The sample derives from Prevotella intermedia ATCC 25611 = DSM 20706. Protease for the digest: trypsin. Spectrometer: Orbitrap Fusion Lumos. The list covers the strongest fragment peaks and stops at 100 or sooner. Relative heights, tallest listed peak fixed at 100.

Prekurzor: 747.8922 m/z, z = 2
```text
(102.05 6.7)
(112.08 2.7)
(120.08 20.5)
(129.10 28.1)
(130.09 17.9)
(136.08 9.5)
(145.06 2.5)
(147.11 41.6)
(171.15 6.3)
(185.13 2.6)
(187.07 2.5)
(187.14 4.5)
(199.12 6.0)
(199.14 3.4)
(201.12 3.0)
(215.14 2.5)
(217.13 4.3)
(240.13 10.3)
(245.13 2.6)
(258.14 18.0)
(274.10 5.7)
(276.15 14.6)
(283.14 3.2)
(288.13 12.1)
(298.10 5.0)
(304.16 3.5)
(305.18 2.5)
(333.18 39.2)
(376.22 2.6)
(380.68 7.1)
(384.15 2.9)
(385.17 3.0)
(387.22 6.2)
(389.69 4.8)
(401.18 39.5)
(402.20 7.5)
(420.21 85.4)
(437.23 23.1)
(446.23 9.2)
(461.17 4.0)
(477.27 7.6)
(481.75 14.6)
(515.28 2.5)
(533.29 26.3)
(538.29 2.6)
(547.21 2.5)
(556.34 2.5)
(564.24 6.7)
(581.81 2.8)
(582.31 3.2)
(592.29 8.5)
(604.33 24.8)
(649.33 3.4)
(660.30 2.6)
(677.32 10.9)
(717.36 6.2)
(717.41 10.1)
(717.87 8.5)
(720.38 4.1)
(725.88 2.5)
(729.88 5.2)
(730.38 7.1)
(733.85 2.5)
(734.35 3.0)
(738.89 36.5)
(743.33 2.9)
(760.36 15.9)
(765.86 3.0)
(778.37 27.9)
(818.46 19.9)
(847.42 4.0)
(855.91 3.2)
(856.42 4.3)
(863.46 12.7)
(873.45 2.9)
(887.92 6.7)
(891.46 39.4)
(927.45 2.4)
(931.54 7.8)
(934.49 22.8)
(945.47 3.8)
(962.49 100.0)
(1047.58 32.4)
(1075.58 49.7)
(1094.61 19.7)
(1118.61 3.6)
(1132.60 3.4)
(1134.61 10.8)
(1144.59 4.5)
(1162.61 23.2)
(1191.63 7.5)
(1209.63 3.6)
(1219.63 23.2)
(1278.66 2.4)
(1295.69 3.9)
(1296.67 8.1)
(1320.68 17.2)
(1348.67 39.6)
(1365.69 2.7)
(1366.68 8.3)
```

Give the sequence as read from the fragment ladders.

A neutral mass of 1493.770 Da follows from the precursor at m/z 747.8922 with charge 2+.

The y series goes from the C-terminus, and its starting value is water plus a proton (19.018):
y1 147.11: +128.09 = K
y2 276.15: +129.04 = E
y3 333.18: +57.03 = G
y4 420.21: +87.03 = S
y5 533.29: +113.08 = L/I
y6 604.33: +71.04 = A
y7 717.41: +113.08 = L/I
y8 818.46: +101.05 = T
y9 931.54: +113.08 = L/I
y10 1094.61: +163.07 = Y
y11 1209.63: +115.02 = D
y12 1296.67: +87.04 = S
Intact peptide (MH+) less the final y ion: 198.11 = perhaps P + T (order unknown)

b series (read from the N-terminus; start 1.007, a proton):
b(n) 199.12: +198.11 = perhaps P + T (order unknown)
b(n) 401.18: +202.06 = perhaps A + M, or D + S (order unknown)
b(n) 564.24: +163.06 = Y
b(n) 677.32: +113.08 = L/I
b(n) 778.37: +101.05 = T
b(n) 891.46: +113.09 = L/I
b(n) 962.49: +71.03 = A
b(n) 1075.58: +113.09 = L/I
b(n) 1162.61: +87.03 = S
b(n) 1219.63: +57.02 = G
b(n) 1348.67: +129.04 = E
The whole peptide (MH+ - H2O) lies 128.10 above the last b ion, matching K

These steps get as far as [198.11 Da]SDYLTLALSGEK, leaving the gaps open. Each L may be isoleucine.

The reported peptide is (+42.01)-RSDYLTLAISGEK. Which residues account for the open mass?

- (+42.01)-R: calculated 198.112, observed 198.11
The peptide's calculated mass is 1493.773 Da.

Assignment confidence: 85%
Fragment assignments: 102.05 imm(E), 129.10 y1-H2O+, 130.09 y1-NH3+, 136.08 imm(Y), 145.06 int. SG, 147.11 y1+, 185.13 int. LA, 187.07 int. GE, 187.14 int. LT-CO, 199.12 b1+, 201.12 int. IS, 215.14 int. LT, 258.14 y2-H2O+, 274.10 int. SGE, 276.15 y2+, 333.18 y3+, 380.68 b6-H2O++, 384.15 b3-NH3+, 389.69 b6++, 401.18 b3+, 402.20 y4-H2O+, 420.21 y4+, 437.23 b7-H2O++, 446.23 b7++, 481.75 b8++, 515.28 y5-H2O+, 533.29 y5+, 538.29 b9++, 547.21 b4-NH3+, 564.24 b4+, 581.81 b10++, 582.31 b10++ 13C, 604.33 y6+, 649.33 a5+, 660.30 b5-NH3+, 677.32 b5+, 717.41 y7+, 738.89 precursor-H2O++, 760.36 b6-H2O+, 778.37 b6+, 818.46 y8+, 863.46 a7+, 873.45 b7-H2O+, 891.46 b7+, 931.54 y9+, 934.49 a8+, 945.47 b8-NH3+, 962.49 b8+, 1047.58 a9+, 1075.58 b9+, 1094.61 y10+, 1134.61 a10+, 1144.59 b10-H2O+, 1162.61 b10+, 1191.63 a11+, 1209.63 y11+, 1219.63 b11+, 1278.66 y12-H2O+, 1296.67 y12+, 1320.68 a12+, 1348.67 b12+